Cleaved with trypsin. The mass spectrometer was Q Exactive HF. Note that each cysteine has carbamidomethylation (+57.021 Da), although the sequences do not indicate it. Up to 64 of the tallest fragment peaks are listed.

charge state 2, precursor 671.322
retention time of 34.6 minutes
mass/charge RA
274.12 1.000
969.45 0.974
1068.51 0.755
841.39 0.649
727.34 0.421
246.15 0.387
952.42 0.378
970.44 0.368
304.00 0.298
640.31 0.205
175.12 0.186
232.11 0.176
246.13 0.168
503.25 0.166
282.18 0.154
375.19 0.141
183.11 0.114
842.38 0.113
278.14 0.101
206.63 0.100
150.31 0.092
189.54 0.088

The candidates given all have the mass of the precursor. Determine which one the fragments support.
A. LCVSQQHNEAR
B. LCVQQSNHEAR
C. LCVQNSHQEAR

C (LCVQNSHQEAR). Matched b and y ions per candidate: 6 for A, 7 for B and 10 for C.

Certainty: 99%
Fragment assignments:
175.12 → y1
246.15 → y2
375.19 → y3
503.25 → y4
640.31 → y5
727.34 → y6
841.39 → y7
969.45 → y8
1068.51 → y9
274.12 → b2
952.42 → y8-NH3
246.13 → a2